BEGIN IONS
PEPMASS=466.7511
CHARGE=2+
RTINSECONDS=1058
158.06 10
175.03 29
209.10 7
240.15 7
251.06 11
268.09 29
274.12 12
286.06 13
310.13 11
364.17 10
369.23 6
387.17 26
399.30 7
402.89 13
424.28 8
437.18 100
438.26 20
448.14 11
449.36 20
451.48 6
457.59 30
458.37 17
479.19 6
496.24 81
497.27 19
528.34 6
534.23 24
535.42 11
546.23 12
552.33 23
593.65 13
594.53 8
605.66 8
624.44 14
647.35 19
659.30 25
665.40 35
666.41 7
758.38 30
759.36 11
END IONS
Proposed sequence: (pyro)-QRLDYVR (99%)
Error: +0.1 ppm | Cleavages seen: 5 of 6 | Protein's organism: Trypanosoma brucei | Stretches of unproven order: Q1-R2
Marked peaks:
- y1, 175.03
- y2, 274.12
- y3, 437.18
- y4, 552.33
- y5, 665.40
- b2, 268.09
- b4, 496.24
- b5, 659.30
- b6, 758.38
- y1-NH3, 158.06
- y4-H2O, 534.23
- y5-H2O, 647.35
- b2-NH3, 251.06
- b3-NH3, 364.17
- b4-NH3, 479.19
- a2, 240.15
- precursor-H2O++, 457.59
- y3 isotope, 438.26
- b4 isotope, 497.27
- y4-H2O isotope, 535.42
- y5 isotope, 666.41
- b6 isotope, 759.36

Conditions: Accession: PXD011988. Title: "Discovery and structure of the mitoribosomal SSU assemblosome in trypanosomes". Sample organism: Trypanosoma brucei brucei TREU927. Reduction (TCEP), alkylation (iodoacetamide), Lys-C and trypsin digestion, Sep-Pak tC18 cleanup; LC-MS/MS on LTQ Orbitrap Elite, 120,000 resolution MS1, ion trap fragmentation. Conditions of this sample: strain: TREU927; material: affinity-purified mitoribosomal small subunit assembly intermediate. The enzyme used for digestion was trypsin. The instrument was LTQ Orbitrap Elite. The fragment scans are low resolution (about ±0.5 m/z).